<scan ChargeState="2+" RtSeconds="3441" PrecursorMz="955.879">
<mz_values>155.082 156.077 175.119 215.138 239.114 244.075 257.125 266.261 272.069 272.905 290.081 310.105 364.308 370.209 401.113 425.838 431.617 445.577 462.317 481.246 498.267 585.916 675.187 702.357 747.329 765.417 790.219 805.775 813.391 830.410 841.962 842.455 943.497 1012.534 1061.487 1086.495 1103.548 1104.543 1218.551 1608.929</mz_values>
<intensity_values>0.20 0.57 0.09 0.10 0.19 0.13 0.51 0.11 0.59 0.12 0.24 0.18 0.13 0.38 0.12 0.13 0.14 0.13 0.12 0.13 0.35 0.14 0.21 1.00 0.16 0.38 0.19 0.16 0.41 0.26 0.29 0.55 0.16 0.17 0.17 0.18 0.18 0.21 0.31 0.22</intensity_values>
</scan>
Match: EC[Carbamidomethyl]ENC[Carbamidomethyl]DC[Carbamidomethyl]LQGFQLTH
Est. probability: 0.99
Formula: C76H115N23O29S3 | Theoretical neutral mass: 1909.7393 Da | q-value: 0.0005 | Protein match: Tubulin beta-3 chain (Tubb3, Q9ERD7) | Residues: 123-137 | Taxon: Mus musculus | Specificity: one end was not made by the enzyme
Peaks accounted for: 156.077 -> y1+ | 257.125 -> y2+ | 370.209 -> y3+ | 498.267 -> y4+ | 702.357 -> y6+ | 830.410 -> y7+ | 943.497 -> y8+ | 1218.551 -> y10+ | 290.081 -> b2+ | 239.114 -> y2-H2O+ | 813.391 -> y7-NH3+ | 1086.495 -> y9-NH3+ | 272.069 -> b2-H2O+ | 401.113 -> b3-H2O+ | 675.187 -> b5-H2O+ | 790.219 -> b6-H2O+ | 215.138 -> LT internal

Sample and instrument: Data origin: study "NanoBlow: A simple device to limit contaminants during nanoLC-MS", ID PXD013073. The sample derives from Mus musculus. Sample details: material: brain tryptic digest; dose: 100 ng peptide injected. Peptides were generated by digestion with trypsin. Spectra were acquired by HCD fragmentation; the instrument was Q Exactive.